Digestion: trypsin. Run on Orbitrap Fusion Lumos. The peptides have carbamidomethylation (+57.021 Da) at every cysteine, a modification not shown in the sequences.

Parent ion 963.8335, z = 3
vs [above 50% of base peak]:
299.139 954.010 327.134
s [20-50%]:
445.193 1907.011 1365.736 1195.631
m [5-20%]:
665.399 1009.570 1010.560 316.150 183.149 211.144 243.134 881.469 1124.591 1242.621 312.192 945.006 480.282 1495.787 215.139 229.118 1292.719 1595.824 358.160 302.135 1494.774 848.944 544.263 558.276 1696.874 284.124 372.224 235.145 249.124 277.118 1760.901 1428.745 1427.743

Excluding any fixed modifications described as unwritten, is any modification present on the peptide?
No modification to report.

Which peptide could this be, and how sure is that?
YYVSDLEIPLTTEGLADKTDGKGYIK
P(correct): 0.99

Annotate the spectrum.
internal-IP-28 183.149
internal-IP 211.144
internal-LT 215.139
internal-DL 229.118
internal-LE 243.134
internal-VSD-18 284.124
a2 299.139
internal-VSD 302.135
internal-PLT 312.192
internal-SDL 316.150
b2 327.134
internal-DLE 358.160
internal-SDLE 445.193
y4 480.282
y6 665.399
y16^2 848.944
y8 881.469
y18-18^2 945.006
y18^2 954.010
y9 1009.570
y19^2 1010.560
y10 1124.591
y11 1195.631
y13 1365.736
y14 1494.774
y14 13C 1495.787
y15 1595.824
y16 1696.874
y18 1907.011

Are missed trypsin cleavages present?
2 found, after K18 and K22.

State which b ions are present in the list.
b2.

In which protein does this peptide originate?
Flagellin biosynthesis protein FlgD (Fjoh_4068, A5FCJ7), residues 124 to 149.

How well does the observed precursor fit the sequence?
The theoretical m/z is 963.8305, which gives an error of +3.2 ppm.